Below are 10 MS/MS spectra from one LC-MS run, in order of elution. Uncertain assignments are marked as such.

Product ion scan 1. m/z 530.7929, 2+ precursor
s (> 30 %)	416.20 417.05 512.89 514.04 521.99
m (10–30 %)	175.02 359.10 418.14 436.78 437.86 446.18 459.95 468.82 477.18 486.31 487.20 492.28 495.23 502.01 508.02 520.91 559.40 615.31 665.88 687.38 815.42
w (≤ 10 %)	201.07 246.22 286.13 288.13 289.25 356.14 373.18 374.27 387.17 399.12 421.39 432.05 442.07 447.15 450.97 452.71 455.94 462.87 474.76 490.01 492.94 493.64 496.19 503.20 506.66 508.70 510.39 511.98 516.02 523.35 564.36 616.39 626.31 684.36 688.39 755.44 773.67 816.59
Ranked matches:
1) [Carbamidomethyl]-TSQQISALR (confidence 70%)
Identified fragments:
y1 175.02
y2 288.13
b3-H2O 356.14
y3 359.10
y4 446.18
y4 isotope 447.15
parent-H2O 2+ 521.99
y5 559.40
b5 615.31
b5 isotope 616.39
b6-H2O 684.36
y6 687.38
y6 isotope 688.39
b7-H2O 755.44
y7 815.42
y7 isotope 816.59

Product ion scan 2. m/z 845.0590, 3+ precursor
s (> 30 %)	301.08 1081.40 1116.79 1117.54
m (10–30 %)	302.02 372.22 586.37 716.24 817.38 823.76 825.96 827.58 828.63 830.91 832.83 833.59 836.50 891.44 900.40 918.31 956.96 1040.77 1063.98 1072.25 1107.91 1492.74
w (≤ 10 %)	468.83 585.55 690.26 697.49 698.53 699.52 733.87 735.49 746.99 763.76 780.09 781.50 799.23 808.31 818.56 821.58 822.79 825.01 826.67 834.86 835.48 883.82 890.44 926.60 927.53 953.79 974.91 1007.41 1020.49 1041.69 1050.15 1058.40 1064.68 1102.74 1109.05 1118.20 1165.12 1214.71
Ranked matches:
1) EEM[Oxidation]SQLTGQNSGDVN[Deamidated]VEINVAPGK (confidence 45%)
2) EEM[Oxidation]SQLTGQN[Deamidated]SGDVNVEINVAPGK (confidence 35%)
3) EEM[Oxidation]SQLTGQ[Deamidated]NSGDVNVEINVAPGK (confidence 10%)
Protein match: Keratin, type I cytoskeletal 9 (KRT9, P35527); Taxon: Homo sapiens
Identified fragments, taking the likeliest candidate:
y3 301.08
y4 372.22
y6 585.55
b13 2+ 697.49
b6-H2O 716.24
b14 2+ 746.99
b7-H2O 817.38
b7-H2O isotope 818.56
y16 2+ 821.58
y8 827.58
b7 835.48
y18-H2O 2+ 891.44
y18 2+ 900.40
b17 2+ 918.31
y9 926.60
y19 2+ 956.96
b18 2+ 974.91
b9 1020.49
y21 2+ 1064.68
b20 2+ 1081.40
b21 2+ 1116.79
b14 1492.74

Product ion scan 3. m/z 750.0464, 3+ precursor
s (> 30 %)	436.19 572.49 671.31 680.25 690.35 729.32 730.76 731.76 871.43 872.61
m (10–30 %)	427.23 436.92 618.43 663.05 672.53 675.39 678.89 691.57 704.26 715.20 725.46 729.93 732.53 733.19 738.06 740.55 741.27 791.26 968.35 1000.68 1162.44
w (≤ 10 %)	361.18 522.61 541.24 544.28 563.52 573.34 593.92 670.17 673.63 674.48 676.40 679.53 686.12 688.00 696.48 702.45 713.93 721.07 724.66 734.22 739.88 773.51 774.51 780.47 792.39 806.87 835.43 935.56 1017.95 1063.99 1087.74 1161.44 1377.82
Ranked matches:
1) DVVM[Oxidation]TQTP[Oxidation]ASVSEPVGGTVTIK (confidence 70%)
Identified fragments:
y3 361.18
y9 2+ 436.19
b11-H2O 2+ 572.49
y12 2+ 593.92
y6 618.43
y7 675.39
y7 isotope 676.40
b13-H2O 2+ 680.25
b6 690.35
y15 2+ 729.32
b14 2+ 738.06
b7-H2O 773.51
y8 774.51
b7 791.26
b7 isotope 792.39
b16-H2O 2+ 806.87
y9 871.43
y9 isotope 872.61
b19-H2O 2+ 935.56
y19 2+ 968.35
y10 1000.68
y20 2+ 1017.95
y11 1087.74
b11 1161.44

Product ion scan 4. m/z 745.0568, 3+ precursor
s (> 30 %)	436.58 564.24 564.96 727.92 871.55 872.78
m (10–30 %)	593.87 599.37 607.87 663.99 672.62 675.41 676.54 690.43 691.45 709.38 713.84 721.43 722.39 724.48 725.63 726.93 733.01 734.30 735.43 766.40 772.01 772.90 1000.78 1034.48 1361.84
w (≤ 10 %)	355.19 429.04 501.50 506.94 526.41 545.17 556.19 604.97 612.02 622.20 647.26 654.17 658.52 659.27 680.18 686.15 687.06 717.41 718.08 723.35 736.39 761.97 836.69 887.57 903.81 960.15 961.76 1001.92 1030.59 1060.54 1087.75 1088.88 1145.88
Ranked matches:
1) DVVM[Oxidation]TQTPASVSEPVGGTVTIK with an M+1 precursor (confidence 85%)
Backbone bonds with an ion: 7 of 21
Identified fragments:
y9 2+ 436.58
b11-H2O 2+ 564.24
y12 2+ 593.87
y7-NH3 658.52
y7 675.41
b6 690.43
y16 2+ 772.01
y9 871.55
y19 2+ 960.15
y10 1000.78
y10 isotope 1001.92
y11 1087.75
b13 1361.84

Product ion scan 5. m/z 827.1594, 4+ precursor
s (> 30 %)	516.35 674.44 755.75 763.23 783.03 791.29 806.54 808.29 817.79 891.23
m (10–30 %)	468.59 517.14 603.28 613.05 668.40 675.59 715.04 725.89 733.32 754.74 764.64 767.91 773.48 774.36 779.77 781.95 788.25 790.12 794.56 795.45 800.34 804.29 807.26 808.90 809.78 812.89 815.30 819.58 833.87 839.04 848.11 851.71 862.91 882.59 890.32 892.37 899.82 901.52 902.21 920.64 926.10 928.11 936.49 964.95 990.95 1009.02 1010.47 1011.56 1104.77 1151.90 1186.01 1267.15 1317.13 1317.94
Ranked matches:
1) AITSAQGEHQIN[Deamidated]QMALSPSGSM[Oxidation]LYVASGNAVR (confidence 20%)
2) AITSAQGEHQ[Deamidated]INQMALSPSGSM[Oxidation]LYVASGNAVR (confidence 20%)
3) AITSAQ[Deamidated]GEHQINQMALSPSGSM[Oxidation]LYVASGNAVR (confidence 20%)
4) AITSAQGEHQINQ[Deamidated]MALSPSGSM[Oxidation]LYVASGNAVR (confidence 15%)
Identified fragments, taking the likeliest candidate:
y5 516.35
y6 603.28
y7 674.44
y7 isotope 675.59
b14 2+ 755.75
y15 2+ 763.23
y8 773.48
b15 2+ 791.29
y16 2+ 806.54
b16 2+ 848.11
y17 2+ 862.91
b17 2+ 891.23
y9 936.49
b24 2+ 1267.15

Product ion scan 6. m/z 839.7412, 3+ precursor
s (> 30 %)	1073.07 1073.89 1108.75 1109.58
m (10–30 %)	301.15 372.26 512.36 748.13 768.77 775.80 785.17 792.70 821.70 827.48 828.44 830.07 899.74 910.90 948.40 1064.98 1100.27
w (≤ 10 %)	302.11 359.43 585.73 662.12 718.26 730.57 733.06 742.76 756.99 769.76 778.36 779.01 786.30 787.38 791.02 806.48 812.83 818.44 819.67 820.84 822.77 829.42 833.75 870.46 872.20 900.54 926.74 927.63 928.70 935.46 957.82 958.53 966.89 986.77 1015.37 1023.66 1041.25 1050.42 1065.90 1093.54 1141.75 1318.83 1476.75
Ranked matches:
1) EEMSQLTGQNSGDVNVEINVAPGK with an M+1 precursor (confidence 85%)
Backbone bonds with an ion: 7 of 23; Protein match: Keratin, type I cytoskeletal 9 (KRT9, P35527); Taxon: Homo sapiens
Identified fragments:
y3 301.15
y4 372.26
b6 718.26
y15-H2O 2+ 748.13
y15 2+ 756.99
y8 827.48
y8 isotope 828.44
y18 2+ 899.74
y9 926.74
y9 isotope 927.63
b20 2+ 1073.07
b21 2+ 1108.75
b14 1476.75

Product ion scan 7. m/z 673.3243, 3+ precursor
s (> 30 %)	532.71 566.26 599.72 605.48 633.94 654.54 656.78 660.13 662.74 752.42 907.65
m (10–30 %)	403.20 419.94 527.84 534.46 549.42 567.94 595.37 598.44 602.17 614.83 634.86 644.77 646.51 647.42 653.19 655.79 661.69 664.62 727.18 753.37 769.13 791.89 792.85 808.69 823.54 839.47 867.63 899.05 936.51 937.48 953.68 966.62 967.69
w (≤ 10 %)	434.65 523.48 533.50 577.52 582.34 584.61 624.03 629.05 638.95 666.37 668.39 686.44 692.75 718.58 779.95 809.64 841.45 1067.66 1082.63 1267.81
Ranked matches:
1) LHQ[Deamidated]ADGESPGAPASDALQPR (confidence 30%)
Identified fragments:
b11 2+ 532.71
b5 566.26
y5 584.61
y13 2+ 633.94
b14 2+ 660.13
y15 2+ 727.18
b7 752.42
b8 or y8-H2O 839.47
b9 or y9-H2O 936.51
y9-NH3 937.48
y11 1082.63

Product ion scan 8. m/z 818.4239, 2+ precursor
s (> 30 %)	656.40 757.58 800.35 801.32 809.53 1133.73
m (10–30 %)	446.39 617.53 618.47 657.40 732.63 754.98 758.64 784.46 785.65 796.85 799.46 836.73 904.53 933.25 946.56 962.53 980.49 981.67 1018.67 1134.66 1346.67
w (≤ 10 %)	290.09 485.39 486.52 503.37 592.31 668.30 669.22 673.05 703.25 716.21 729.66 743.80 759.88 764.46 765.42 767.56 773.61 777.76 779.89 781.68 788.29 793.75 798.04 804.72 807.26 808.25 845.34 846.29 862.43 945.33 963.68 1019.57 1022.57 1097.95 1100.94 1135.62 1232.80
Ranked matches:
1) VW[Trp->Kynurenin]NVDNFTPIGEIK (confidence 90%)
Backbone bonds with an ion: 8 of 13; Protein match: Kinesin-like protein KIF21B (Kif21b, Q9QXL1); Taxon: Mus musculus
Identified fragments:
b2 290.09
y4 446.39
b4-H2O 485.39
b4 503.37
b5 618.47
y6 656.40
y6 isotope 657.40
b6 732.63
y7 757.58
y7 isotope 758.64
parent-H2O 2+ 809.53
b7-NH3 862.43
y8 904.53
b8-H2O 962.53
b8 980.49
b8 isotope 981.67
y9 1018.67
y9 isotope 1019.57
y10 1133.73
y10 isotope 1134.66
y11 1232.80
y12 1346.67

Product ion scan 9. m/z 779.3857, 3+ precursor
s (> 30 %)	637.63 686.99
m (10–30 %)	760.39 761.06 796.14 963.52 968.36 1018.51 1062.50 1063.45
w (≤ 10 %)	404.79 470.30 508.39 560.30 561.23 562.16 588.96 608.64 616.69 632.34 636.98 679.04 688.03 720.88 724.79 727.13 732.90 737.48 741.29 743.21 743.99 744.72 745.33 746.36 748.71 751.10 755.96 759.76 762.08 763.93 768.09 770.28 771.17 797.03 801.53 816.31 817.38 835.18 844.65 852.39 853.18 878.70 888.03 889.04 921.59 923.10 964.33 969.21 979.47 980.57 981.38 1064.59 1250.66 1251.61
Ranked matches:
1) DWVC[Carbamidomethyl]ALAFVPGRPM[Oxidation]LLSAC[Carbamidomethyl]R with an M+1 precursor (confidence 85%)
2) DWVC[Carbamidomethyl]ALAFVPGRP[Oxidation]MLLSAC[Carbamidomethyl]R with an M+1 precursor (confidence 10%)
Backbone bonds with an ion: 9 of 19; Protein match: Kinesin-like protein KIF21B (Kif21b, Q9QXL1); Taxon: Mus musculus
Identified fragments, taking the likeliest candidate:
y9 2+ 560.30
b4 561.23
y10 2+ 588.96
b5 632.34
y11 2+ 637.63
y12 2+ or b12 2+ 686.99
b6 745.33
b6 isotope 746.36
y13 2+ 760.39
y14 2+ 796.14
b7 816.31
y16 2+ 888.03
y8 963.52
y8 isotope 964.33
y17 2+ 968.36
b9 1062.50
b9 isotope 1063.45

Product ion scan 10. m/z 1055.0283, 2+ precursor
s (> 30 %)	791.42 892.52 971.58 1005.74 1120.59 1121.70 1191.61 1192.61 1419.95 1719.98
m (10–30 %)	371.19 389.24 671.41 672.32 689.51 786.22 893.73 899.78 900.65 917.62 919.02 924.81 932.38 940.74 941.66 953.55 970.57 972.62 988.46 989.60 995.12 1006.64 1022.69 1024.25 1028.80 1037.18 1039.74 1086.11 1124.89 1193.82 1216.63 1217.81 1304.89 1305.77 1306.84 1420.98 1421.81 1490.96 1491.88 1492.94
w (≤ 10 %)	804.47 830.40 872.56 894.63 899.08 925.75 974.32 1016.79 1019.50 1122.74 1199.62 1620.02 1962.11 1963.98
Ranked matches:
1) EVNFQADLADLTC[Carbamidomethyl]EIEIK with an M+1 precursor (confidence 99%)
Backbone bonds with an ion: 11 of 17; Protein match: Kinesin-like protein KIF21B (Kif21b, Q9QXL1); Taxon: Mus musculus
Identified fragments:
y3-H2O 371.19
y3 389.24
b6-H2O 671.41
b6-NH3 672.32
b6 689.51
b7-H2O 786.22
y6 791.42
b7 804.47
y7 892.52
b8-NH3 900.65
b8 917.62
y16 2+ 940.74
b9-H2O 970.57
b9-NH3 971.58
b9-NH3 isotope 972.62
b9 988.46
b9 isotope 989.60
y8 1005.74
y8 isotope 1006.64
y9 1120.59
y9 isotope 1121.70
y10 1191.61
y10 isotope 1192.61
b11-NH3 1199.62
b11 1216.63
b11 isotope 1217.81
y11 1304.89
y12 1419.95
y12 isotope 1420.98
y13 1490.96
y13 isotope 1491.88
b15 1719.98
b17 1962.11

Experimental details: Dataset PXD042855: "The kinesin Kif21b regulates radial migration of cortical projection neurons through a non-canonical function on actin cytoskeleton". The specimen is from Mus musculus. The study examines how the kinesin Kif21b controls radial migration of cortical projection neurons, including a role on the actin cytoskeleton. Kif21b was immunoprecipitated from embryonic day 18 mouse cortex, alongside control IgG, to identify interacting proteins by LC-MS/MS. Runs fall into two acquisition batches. The peptides come from proteins digested with trypsin. The instrument in this experiment was Orbitrap Exploris 480; ions were fragmented by CID. Low-resolution MS/MS; allow 0.5 m/z on fragment masses.